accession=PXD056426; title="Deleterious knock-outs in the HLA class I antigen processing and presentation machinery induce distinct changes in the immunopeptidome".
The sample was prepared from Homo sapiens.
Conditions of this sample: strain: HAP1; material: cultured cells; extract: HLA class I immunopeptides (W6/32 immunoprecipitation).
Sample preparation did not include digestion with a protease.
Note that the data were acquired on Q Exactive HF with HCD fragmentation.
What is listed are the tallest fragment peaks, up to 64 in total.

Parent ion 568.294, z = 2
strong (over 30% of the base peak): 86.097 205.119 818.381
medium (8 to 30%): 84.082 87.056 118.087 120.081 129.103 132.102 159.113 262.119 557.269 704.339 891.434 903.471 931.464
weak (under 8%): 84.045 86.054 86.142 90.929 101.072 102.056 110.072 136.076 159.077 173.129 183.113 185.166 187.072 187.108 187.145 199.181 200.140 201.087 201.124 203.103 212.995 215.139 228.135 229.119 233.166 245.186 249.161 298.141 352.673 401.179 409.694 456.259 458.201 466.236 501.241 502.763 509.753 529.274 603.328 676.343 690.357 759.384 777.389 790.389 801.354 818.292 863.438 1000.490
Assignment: REDGVFNISV
Confidence: 99%
Could also be: n/a
Modified residues: none | Share of listed intensity explained: 74% | Cleavages seen: 7 of 9 | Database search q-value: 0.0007 | Observed mass: 1134.573 Da | Order not fixed by the main ion series: R1-D3
Peak annotations:
L/I immonium	86.097
b7	818.381
y2	205.119
F immonium	120.081
b5	557.269
a8	903.471
b6	704.339
N immonium	87.056
y1	118.087
FN internal	262.119
b8	931.464
IS internal	201.124
E-H2O immonium	84.045
b3	401.179
y2-H2O	187.108
NI-CO internal	200.140
E immonium	102.056
a5	529.274
IS-CO internal	173.129
a7	790.389
b9-NH3++	501.241
NI internal	228.135
b8++	466.236
a6	676.343
b4	458.201
IS-H2O internal	183.113
b7-NH3	801.354
b9-H2O	1000.490
b9++	509.753
b6++	352.673
b7++	409.694
Looks chimeric with: RELGFSSNLL, charge 2, m/z 568.31; its peaks: y1 132.102, y2 245.186, b4 456.259, b5 603.328, b6 690.357, b7 777.389, b8 891.434